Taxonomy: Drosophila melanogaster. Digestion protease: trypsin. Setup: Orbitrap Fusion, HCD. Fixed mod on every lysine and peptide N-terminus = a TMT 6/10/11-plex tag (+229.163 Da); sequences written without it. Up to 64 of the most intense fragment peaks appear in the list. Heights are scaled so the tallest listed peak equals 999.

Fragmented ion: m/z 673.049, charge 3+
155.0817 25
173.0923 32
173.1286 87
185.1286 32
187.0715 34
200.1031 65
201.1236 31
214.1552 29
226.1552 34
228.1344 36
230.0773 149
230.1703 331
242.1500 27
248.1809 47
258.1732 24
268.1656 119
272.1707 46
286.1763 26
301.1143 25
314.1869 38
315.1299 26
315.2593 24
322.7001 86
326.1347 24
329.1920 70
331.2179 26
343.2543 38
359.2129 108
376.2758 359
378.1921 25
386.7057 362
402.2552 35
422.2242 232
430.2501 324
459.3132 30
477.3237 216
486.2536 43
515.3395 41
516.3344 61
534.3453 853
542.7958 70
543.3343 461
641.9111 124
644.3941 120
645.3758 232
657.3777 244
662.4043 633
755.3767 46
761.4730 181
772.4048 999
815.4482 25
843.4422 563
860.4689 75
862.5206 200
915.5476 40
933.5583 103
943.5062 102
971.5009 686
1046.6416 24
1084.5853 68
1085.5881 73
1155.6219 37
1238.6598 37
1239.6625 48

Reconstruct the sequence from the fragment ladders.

Precursor at m/z 673.049 and 3+, hence neutral mass 2016.125 Da.

y ladder, starting at 19.018 for water plus a proton, read from the C-terminus:
y1 376.2758: +357.2580 = K(+229.16)
y2 477.3237: +101.0479 = T
y3 534.3453: +57.0216 = G
y4 662.4043: +128.0590 = Q
y5 761.4730: +99.0687 = V
y6 862.5206: +101.0476 = T
y7 933.5583: +71.0377 = A
y8 1046.6416: +113.0833 = L/I
Last y ion to whole peptide (MH+): 970.49 = a gap (residues unknown)

b series from the N-terminal end, starting value H+ (1.007):
b1 359.2129: +358.2056 = E with the terminal +229.16
b2 430.2501: +71.0372 = A
b3 543.3343: +113.0842 = L/I
b4 657.3777: +114.0434 = N
b5 772.4048: +115.0271 = D
b6 843.4422: +71.0374 = A
b7 971.5009: +128.0587 = Q
b8 1084.5853: +113.0844 = L/I
b9 1155.6219: +71.0366 = A

The spectrum matches EAINDAQLATVQGTK, whose calculated mass is 2016.126 Da. Telling L from I takes more than these masses.

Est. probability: 99%
Matched peaks: 155.0817 int AT-H2O, 173.0923 int AT, 173.1286 int TV-CO, 185.1286 int AI, 187.0715 int DA, 200.1031 int AQ, 201.1236 int TV, 214.1552 int QL-CO, 228.1344 int IN, 230.0773 int ND, 230.1703 intact tag, 242.1500 int QL, 268.1656 int LAT-H2O, 286.1763 int LAT, 301.1143 int NDA, 315.1299 int DAQ, 322.7001 y4-H2O²⁺, 331.2179 a1, 359.2129 b1, 376.2758 y1, 402.2552 a2, 430.2501 b2, 459.3132 y2-H2O, 477.3237 y2, 515.3395 a3, 516.3344 y3-H2O, 534.3453 y3, 543.3343 b3, 644.3941 y4-H2O, 645.3758 y4-NH3, 657.3777 b4, 662.4043 y4, 755.3767 b5-NH3, 761.4730 y5, 772.4048 b5, 815.4482 a6, 843.4422 b6, 862.5206 y6, 915.5476 y7-H2O, 933.5583 y7, 943.5062 a7, 971.5009 b7, 1046.6416 y8, 1084.5853 b8, 1085.5881 b8 iso1, 1155.6219 b9, 1238.6598 b10-H2O, 1239.6625 b10-H2O iso1